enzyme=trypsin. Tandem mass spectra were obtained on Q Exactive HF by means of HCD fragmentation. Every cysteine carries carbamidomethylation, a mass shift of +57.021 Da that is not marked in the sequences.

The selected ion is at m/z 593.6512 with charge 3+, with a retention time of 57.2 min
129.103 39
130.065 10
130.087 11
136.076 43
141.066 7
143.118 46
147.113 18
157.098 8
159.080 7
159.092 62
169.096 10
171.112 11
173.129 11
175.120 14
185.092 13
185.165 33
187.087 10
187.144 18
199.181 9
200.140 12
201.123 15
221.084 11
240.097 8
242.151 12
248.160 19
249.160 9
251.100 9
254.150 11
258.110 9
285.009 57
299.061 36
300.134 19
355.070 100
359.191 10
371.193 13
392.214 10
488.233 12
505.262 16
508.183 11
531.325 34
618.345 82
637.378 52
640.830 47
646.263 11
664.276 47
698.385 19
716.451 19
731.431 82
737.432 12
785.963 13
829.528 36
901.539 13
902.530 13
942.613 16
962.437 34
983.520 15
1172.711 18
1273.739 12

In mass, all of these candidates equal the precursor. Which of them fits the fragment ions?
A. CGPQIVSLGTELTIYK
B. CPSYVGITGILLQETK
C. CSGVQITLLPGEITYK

B

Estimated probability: 99%
Fragment matches:
y1-H2O	129.103
y1-NH3	130.087
imm Y	136.076
y1	147.113
y2	248.160
y3-H2O	359.191
internal LQE	371.193
y4-NH3	488.233
y4	505.262
b4	508.183
y5	618.345
b6-H2O	646.263
b6	664.276
y6	731.431
y8	901.539